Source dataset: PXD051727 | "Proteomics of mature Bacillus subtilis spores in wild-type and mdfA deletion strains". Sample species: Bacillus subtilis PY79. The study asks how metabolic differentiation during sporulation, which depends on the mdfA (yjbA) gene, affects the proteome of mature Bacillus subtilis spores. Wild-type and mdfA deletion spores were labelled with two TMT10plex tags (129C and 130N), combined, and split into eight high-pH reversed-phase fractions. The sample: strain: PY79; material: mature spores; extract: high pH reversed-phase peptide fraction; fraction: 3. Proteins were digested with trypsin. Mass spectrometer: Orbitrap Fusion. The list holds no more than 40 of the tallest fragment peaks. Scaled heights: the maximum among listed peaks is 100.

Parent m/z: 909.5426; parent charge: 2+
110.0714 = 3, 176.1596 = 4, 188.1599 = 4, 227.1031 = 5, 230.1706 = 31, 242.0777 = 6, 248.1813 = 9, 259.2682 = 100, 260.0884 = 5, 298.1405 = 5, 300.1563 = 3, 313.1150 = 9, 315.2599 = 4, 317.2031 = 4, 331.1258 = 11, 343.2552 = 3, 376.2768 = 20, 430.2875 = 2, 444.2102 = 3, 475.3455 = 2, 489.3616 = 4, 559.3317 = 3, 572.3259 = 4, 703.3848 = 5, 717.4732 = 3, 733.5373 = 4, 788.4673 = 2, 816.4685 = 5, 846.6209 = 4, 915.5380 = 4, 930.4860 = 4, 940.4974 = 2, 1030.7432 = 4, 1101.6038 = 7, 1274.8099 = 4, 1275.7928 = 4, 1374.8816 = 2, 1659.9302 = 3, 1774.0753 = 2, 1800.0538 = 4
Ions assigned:
230.1706 cleaved tag
376.2768 y1
1101.6038 b9
816.4685 b6
703.3848 b5
317.2031 b1
489.3616 y2
915.5380 b7
717.4732 y4
559.3317 b3
430.2875 b2
Proposed sequence: [TMT6plex]-SIEGSLVADVEIK[TMT6plex], high
Chemical formula: C75[13C]8H142N16[15N]2O26
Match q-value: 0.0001
Protein's organism: Bacillus subtilis
Observed mass: 1817.071 Da
Order not fixed by the main ion series: G4-S5, A8-D9, V10-E11